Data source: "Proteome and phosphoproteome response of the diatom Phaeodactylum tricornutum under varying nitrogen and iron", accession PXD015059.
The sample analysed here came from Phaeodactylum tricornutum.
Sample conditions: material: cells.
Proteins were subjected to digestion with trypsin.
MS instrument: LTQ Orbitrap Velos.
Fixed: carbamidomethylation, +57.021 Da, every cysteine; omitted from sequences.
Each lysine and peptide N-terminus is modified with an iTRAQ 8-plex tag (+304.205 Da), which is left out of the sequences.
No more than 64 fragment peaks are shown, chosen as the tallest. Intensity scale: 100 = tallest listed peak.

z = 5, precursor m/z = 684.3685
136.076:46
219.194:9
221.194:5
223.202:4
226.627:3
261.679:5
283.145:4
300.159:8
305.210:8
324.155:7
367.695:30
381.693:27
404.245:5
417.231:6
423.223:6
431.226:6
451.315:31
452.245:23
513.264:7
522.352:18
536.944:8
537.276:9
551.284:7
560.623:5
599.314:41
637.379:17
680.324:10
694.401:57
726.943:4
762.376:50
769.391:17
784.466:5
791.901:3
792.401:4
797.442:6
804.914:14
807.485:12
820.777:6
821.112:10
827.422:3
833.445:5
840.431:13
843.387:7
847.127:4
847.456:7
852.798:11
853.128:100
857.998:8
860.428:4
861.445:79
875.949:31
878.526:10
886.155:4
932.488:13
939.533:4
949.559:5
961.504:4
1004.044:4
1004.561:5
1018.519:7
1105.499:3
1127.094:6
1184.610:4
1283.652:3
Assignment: M(+15.99)FYVPPEVQEYFDKAAAIGDAK
Assignment confidence: 0.99
PTMs: oxidation on M1; Formula: C137[13C]21H241N34[15N]3O44S; Cleavages seen: 19 of 21; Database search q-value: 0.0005; Organism: Phaeodactylum tricornutum; Observed mass: 3416.806 Da; Order not shown by the fragments: P6-E7, K14-A15
Fragment annotation:
mz,ion
451.315,y1
522.352,y2
261.679,y2^2
637.379,y3
694.401,y4
807.485,y5
404.245,y5^2
878.526,y6
949.559,y7
726.943,y9^2
784.466,y10^2
857.998,y11^2
939.533,y12^2
1004.044,y13^2
820.777,y17^3
853.128,y18^3
886.155,y19^3
452.245,b1
599.314,b2
762.376,b3
861.445,b4
1184.610,b7
1283.652,b8
797.442,b4-CH4SO
833.445,a4
324.155,internal-PPE
423.223,internal-VPPE
551.284,internal-PPEVQ
680.324,internal-PPEVQE
136.076,immonium Y
305.210,tag ion
821.112,y17^3 iso1